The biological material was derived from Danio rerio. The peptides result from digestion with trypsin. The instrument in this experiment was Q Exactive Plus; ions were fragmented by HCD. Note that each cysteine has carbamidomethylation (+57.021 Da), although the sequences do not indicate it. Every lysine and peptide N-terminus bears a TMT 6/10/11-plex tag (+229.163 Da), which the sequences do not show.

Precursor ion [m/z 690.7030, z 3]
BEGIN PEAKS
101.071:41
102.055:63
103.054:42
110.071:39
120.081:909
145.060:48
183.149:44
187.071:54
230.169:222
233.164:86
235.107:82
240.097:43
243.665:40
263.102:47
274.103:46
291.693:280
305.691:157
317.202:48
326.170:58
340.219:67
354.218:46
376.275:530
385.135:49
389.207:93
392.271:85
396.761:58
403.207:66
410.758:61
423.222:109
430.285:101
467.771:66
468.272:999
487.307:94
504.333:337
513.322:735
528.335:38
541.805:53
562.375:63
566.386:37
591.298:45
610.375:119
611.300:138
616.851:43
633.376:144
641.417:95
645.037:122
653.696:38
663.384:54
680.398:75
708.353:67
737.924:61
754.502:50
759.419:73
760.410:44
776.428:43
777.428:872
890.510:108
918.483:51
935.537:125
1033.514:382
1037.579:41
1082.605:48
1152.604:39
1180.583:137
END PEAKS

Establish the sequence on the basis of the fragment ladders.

The precursor sits at m/z 690.7030 with charge 3+, so the neutral mass is 2069.087 Da.

y-ion series, C-terminus onward, starting at 19.018 (water plus a proton):
y1 376.275: +357.257 = K(+229.16)
y2 504.333: +128.058 = Q
y3 633.376: +129.043 = E
y5 777.428: +144.052 = a gap that fits G + S (order open)
y6 890.510: +113.082 = L/I
y7 1037.579: +147.069 = F
y8 1152.604: +115.025 = D
Between the last y ion and the whole peptide (MH+): 917.49 = a stretch of undetermined residues

b ions read from the N-terminal end; the starting point is a proton (1.007):
b1 317.202: +316.195 = S with the terminal +229.16
b2 430.285: +113.083 = L/I
b3 611.300: +181.015 = T(+79.97)
b4 708.353: +97.053 = P
b6 918.483: +210.130 = a gap that fits L/I + P (order open)
b7 1033.514: +115.031 = D
b8 1180.583: +147.069 = F

Reading, N- to C-terminus: SLT(ph)P{210.130}DFL{144.052}EQK (unresolved stretches are given as masses). L = Leu or Ile.

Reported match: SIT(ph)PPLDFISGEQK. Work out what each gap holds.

The gap of 210.130 is PL, calculated 210.137.
The gap of 144.052 is SG, calculated 144.053.
Peptide mass: 2069.085 Da (calculated).

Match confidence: 99%
Fragment matches: immonium F at 120.081, y5 at 777.428, b3-H3PO4 at 513.322, y1 at 376.275, b7 at 1033.514, y2 at 504.333, whole tag at 230.169, y3 at 633.376, b3 at 611.300, b8 at 1180.583, b7-H3PO4 at 935.537, b4-H3PO4 at 610.375, internal-PPLD at 423.222, y6 at 890.510, b2 at 430.285, y2-NH3 at 487.307, internal-DF-CO at 235.107, y5-H2O at 759.419, b4 at 708.353, immonium E at 102.055, internal-PLD at 326.170, internal-GE at 187.071, b6 at 918.483, b8-H3PO4 at 1082.605, b1 at 317.202, internal-SG at 145.060, internal-DF at 263.102, internal-SGE at 274.103, immonium Q at 101.071, y7 at 1037.579, y8 at 1152.604